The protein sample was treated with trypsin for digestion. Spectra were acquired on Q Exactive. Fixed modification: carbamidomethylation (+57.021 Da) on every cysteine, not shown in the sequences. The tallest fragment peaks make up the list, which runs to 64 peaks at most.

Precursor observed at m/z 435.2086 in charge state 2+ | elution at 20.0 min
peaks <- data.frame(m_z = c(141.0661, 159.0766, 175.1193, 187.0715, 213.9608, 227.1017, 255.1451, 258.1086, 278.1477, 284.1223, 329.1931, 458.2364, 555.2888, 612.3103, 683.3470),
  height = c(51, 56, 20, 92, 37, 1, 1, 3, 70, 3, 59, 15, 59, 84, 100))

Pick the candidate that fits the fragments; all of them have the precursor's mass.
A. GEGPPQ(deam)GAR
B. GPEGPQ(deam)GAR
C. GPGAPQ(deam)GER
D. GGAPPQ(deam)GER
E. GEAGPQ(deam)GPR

E. For the b and y ions, the match counts are 3 for A, 2 for B, 1 for C, 1 for D and 9 for E.

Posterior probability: 99%
Peaks accounted for:
159.0766,a2
175.1193,y1
187.0715,b2
227.1017,int(PQ(deam))
255.1451,y2-NH3
258.1086,b3
278.1477,y5++
284.1223,int(GPQ(deam))
329.1931,y3
458.2364,y4
555.2888,y5
612.3103,y6
683.3470,y7